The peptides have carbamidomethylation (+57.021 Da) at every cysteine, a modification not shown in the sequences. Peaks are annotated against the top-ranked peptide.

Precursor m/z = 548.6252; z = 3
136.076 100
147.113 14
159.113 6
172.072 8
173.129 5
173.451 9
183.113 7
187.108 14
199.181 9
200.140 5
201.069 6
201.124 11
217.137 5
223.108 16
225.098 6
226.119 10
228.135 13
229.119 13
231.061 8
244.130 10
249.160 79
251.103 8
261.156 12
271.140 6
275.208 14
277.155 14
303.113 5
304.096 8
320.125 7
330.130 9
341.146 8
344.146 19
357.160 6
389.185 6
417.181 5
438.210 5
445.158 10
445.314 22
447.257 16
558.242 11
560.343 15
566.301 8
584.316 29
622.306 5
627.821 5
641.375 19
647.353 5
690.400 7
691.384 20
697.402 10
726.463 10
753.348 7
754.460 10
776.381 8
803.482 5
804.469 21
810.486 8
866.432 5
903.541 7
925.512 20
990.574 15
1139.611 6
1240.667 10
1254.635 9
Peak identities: immonium Y = 136.076 | y1 = 147.113 | internal-SV-CO = 159.113 | internal-SV = 187.108 | internal-ID-CO = 201.124 | internal-HS = 225.098 | internal-ID = 229.119 | internal-DD = 231.061 | y2-NH3 = 244.130 | a2 = 249.160 | y2 = 261.156 | b2 = 277.155 | internal-DDV = 330.130 | internal-IDD = 344.146 | internal-HSVN = 438.210 | internal-DDVD = 445.158 | y4 = 447.257 | y5-H2O = 566.301 | y5 = 584.316 | y11^2 = 627.821 | y6 = 697.402 | y7 = 810.486 | y8 = 925.512 | y10 = 1139.611 | y11 = 1254.635
Candidate peptides: {"YIIDDVDLIHSVNK": "confident"}
Modifications: none | Formula: C74H118N18O24 | Calculated monoisotopic mass: 1642.8566 Da | Precursor error: -1.7 ppm | Matched intensity: 55% | Bond coverage: 10 of 13 | Protein's organism: Fusobacterium nucleatum | Precursor neutral mass: 1642.854 Da | Residues the ladder does not order: Y1-I2, D5-V6, S11-V12

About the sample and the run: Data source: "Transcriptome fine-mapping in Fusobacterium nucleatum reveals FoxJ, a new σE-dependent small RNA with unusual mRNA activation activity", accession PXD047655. organism=Fusobacterium nucleatum subsp. nucleatum ATCC 23726. Recorded for this sample: strain: ATCC 23726; material: cells; genome: NZ_CP028109.1. Proteins were cut into peptides with trypsin. Precursors were fragmented using HCD; instrument: Orbitrap Fusion.